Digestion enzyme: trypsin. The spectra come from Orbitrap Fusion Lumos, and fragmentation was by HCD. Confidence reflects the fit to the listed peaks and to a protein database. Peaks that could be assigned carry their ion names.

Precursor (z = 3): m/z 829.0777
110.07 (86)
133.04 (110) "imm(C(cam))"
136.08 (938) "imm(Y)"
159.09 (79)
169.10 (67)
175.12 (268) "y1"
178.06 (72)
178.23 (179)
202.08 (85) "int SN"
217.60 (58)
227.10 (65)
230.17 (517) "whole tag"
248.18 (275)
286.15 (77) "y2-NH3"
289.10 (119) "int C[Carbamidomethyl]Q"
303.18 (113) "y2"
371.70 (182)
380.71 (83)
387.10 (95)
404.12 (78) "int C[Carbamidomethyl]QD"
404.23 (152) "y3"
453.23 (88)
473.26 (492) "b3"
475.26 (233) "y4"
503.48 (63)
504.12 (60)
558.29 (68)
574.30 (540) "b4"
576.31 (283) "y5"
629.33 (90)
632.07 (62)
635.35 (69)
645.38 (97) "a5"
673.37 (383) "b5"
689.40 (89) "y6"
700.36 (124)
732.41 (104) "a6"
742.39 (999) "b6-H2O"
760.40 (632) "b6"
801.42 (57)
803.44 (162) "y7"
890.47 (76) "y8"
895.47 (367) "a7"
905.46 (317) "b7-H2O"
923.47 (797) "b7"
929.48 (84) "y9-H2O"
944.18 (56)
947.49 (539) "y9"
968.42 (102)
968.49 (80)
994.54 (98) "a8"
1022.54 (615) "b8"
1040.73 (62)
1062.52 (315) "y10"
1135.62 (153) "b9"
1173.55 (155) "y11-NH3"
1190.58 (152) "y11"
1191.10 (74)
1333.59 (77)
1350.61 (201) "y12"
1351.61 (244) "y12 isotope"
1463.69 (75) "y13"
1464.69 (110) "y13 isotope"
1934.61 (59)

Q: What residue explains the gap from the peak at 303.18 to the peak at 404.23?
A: The interval measures 101.05 and matches threonine (T), residue mass 101.05.

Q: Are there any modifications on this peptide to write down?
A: Yes. Modification entry: a TMT 6/10/11-plex tag on the N-terminus and carbamidomethylation on C10.

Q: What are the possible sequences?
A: [TMT6plex]-AGDTVSYVIC[Carbamidomethyl]QDGSNLTATQR (secure)

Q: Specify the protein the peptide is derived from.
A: DNA polymerase alpha catalytic subunit (Pola1, P33609), residues 1175 to 1195.

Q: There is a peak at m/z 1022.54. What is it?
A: The ion b8 gives the peak at m/z 1022.54; it corresponds to the first 8 residues (AGDTVSYV), charge 1+.

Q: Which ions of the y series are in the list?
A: y1, y2, y3, y4, y5, y6, y7, y8, y9, y10, y11, y12 and y13.